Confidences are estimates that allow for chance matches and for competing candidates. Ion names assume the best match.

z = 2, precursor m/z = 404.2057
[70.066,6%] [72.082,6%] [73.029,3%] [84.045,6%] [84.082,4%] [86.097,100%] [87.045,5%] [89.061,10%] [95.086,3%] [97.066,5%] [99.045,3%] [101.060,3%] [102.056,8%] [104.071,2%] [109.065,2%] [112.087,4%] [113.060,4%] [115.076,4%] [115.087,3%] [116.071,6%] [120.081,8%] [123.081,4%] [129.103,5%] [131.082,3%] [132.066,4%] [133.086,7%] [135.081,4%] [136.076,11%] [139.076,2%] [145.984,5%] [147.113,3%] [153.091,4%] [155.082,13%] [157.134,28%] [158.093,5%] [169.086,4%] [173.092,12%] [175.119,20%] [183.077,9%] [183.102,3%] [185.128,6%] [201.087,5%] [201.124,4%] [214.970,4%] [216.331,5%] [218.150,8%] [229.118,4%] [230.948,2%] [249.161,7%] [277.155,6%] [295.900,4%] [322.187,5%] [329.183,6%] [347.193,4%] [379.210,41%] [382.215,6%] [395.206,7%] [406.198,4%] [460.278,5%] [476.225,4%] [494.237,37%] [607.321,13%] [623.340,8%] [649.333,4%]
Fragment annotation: imm. L/I 86.10, y3 379.21, y4 494.24, internal AL-CO 157.13, y1 175.12, y5 607.32, a2 173.09, b2-H2O 183.08, a1 102.06, imm. F 120.08, internal AL 185.13, imm. E-H2O 84.05, y1-NH3 158.09, b2 201.09, y2 322.19, internal LD 229.12, internal LD-CO 201.12, y4-H2O 476.23, imm. R-NH3 112.09
Putative peptide: EALDGFR
Reliability: high
Also possible: none
Mods: none; Chemical formula: C35H54N10O12; Theoretical neutral mass: 806.3923 Da; Error: +5.7 ppm; Protein: precorrin-2 dehydrogenase (NITINOP_2887, A0A0S4KTR8); Position in protein: 185-191; Organism: Candidatus Nitrospira; Observed mass: 806.397 Da; Order not fixed by the main ion series: E1-A2

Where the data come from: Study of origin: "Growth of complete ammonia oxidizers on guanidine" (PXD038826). Material from Candidatus Nitrospira inopinata was analysed. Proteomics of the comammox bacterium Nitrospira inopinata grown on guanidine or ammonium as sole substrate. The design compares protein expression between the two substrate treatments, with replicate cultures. The digesting enzyme was trypsin. Acquisition details: instrument Q Exactive HF, fragmentation HCD.